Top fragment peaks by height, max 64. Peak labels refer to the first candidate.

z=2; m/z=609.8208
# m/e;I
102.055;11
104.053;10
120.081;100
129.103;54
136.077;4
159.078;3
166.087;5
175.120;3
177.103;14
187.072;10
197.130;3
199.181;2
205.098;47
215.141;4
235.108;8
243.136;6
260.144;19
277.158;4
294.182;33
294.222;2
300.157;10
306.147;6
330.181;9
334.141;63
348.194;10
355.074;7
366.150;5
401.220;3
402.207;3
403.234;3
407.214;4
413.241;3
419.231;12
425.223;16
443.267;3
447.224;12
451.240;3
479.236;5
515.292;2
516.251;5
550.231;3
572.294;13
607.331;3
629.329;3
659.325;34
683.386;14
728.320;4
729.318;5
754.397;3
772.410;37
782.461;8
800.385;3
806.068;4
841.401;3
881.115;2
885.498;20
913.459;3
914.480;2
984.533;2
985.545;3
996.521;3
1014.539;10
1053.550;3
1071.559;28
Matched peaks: imm(E) = 102.06, imm(M) = 104.05, imm(F) = 120.08, internal GE-CO = 159.08, y1 = 166.09, a2 = 177.10, internal GE = 187.07, b2 = 205.10, internal EI-CO = 215.14, internal SF = 235.11, internal EI = 243.14, internal MK = 260.14, y2-NH3 = 277.16, y2 = 294.18, internal GEI = 300.16, a3 = 306.15, internal LSF-H2O = 330.18, b3 = 334.14, internal LSF = 348.19, internal SFM = 366.15, y3-H2O = 407.21, internal GEIL = 413.24, a4 = 419.23, y3 = 425.22, b4 = 447.22, internal LSFM = 479.24, y4 = 572.29, b6-H2O = 629.33, y5 = 659.33, y6-H2O = 754.40, y6 = 772.41, y7 = 885.50, y8-H2O = 996.52, y8 = 1014.54, b9 = 1053.55, y9 = 1071.56
Peptide: FGEILSFMKF (99%)
Mods: none | Formula: C60H87N11O14S | Precursor mass error: +9.5 ppm | Share of listed intensity explained: 79% | Backbone bonds with an ion: 9 of 9 | Protein's organism: Methanococcus maripaludis

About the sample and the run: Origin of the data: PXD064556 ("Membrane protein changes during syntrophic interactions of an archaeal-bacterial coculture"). The study covers Nitratidesulfovibrio vulgaris str. Hildenborough and Methanococcus maripaludis S2. Sample conditions: material: whole cells; medium: CCMA medium, anaerobic, 37 °C; time: stationary phase. Protein digestion was performed with trypsin. Note that the data were acquired on Orbitrap Exploris 480 with HCD fragmentation.